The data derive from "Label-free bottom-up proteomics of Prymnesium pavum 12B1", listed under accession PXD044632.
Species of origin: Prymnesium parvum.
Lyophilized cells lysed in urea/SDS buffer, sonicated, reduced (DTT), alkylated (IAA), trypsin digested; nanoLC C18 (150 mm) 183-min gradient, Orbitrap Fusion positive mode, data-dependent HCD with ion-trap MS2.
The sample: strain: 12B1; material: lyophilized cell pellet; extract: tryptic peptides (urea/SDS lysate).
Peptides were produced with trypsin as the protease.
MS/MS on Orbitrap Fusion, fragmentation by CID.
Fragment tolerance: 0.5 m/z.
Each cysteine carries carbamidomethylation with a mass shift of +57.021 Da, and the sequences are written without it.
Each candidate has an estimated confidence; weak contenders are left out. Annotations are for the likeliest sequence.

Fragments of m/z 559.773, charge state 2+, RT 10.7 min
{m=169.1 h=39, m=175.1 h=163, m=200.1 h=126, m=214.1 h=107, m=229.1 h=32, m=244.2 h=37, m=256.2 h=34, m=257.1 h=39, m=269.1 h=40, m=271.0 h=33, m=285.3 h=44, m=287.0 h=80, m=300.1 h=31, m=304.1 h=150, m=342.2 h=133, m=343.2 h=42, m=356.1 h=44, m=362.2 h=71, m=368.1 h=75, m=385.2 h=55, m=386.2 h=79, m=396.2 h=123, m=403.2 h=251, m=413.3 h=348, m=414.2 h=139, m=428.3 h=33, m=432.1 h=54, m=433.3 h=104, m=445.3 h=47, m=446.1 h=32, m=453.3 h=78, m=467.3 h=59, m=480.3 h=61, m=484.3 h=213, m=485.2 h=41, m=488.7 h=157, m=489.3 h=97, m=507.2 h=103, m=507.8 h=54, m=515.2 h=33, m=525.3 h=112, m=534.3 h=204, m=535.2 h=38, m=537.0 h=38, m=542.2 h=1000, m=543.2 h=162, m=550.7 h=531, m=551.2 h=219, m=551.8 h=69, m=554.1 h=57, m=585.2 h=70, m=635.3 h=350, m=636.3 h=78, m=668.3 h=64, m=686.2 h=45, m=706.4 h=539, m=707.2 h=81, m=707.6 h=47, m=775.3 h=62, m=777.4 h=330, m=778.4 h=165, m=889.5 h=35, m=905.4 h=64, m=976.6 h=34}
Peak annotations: y1 = 175.1; b3 = 214.1; y2 = 304.1; b4 = 342.2; b5-NH3 = 396.2; b5 = 413.3; y3 = 433.3; y8++ = 453.3; b6-NH3 = 467.3; b6 = 484.3; b6 isotope = 485.2; y9++ = 488.7; y4 = 534.3; y4 isotope = 535.2; precursor-H2O++ = 550.7; b7 = 585.2; y5 = 635.3; y5 isotope = 636.3; b8-H2O = 668.3; b8 = 686.2; y6 = 706.4; y7 = 777.4; y7 isotope = 778.4; y8 = 905.4; y9 = 976.6
Matches: {"AAAQAATTEER": "99%"}
Modified residues: none; Share of listed intensity explained: 53%; Bonds covered: 9 of 10; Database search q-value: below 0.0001; From protein: Uncharacterized protein (AB1Y20_010725, A0AB34IRL3); Position in protein: 868-878; Species: Prymnesium parvum; Neutral mass: 1117.531 Da